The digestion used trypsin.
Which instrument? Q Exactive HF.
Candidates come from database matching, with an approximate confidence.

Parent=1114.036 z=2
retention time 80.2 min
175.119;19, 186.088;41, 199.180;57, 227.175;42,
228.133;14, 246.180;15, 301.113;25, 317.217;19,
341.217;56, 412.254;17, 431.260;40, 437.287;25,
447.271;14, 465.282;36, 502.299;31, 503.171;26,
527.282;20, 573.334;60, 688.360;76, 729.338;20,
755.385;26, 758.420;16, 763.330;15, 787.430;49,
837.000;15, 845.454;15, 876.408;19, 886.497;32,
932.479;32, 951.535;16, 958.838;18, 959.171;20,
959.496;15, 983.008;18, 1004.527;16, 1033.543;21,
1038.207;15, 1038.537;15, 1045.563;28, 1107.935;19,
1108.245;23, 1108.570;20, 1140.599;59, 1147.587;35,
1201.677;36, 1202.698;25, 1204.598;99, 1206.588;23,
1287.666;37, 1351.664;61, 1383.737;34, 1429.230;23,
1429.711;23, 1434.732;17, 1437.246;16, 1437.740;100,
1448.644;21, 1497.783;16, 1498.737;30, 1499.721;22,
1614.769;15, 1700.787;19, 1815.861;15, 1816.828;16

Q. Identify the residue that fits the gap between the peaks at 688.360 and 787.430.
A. The match is valine (V): gap 99.070, residue mass 99.068.

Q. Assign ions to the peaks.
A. y2 +VK (246.18); y3 +A (317.22); y4 +N (431.26); y5 +A (502.30); y6 +A (573.33); y7 +D (688.36); y8 +V (787.43); y9 +V (886.50); y12 +GNM[+15.9949] (1204.60); y13 +F (1351.66); y14 +F (1498.74); y16 +SD (1700.79); b2 +II (227.18); b3 +N (341.22); b4 +A (412.25); b5 +D (527.28); b7 +SD (729.34); b8 +F (876.41); y12-CH4SO (1140.60); y13-CH4SO (1287.67); y14-CH4SO (1434.73); a2 (199.18); int. NA (186.09); int. IN (228.13); int. NAD (301.11)

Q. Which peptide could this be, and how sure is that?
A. IINADSDFFGNM[+15.9949]VVDAANAVK - 99%

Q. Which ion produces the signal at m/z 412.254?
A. The ion b4 gives the peak at m/z 412.254; it corresponds to the first 4 residues (IINA), charge 1+.

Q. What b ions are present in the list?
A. b2, b3, b4, b5, b7 and b8.

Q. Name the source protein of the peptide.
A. T-complex protein 1 subunit alpha (100115577, A0A7M7G490), residues 163 to 183.

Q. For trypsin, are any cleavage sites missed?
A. None.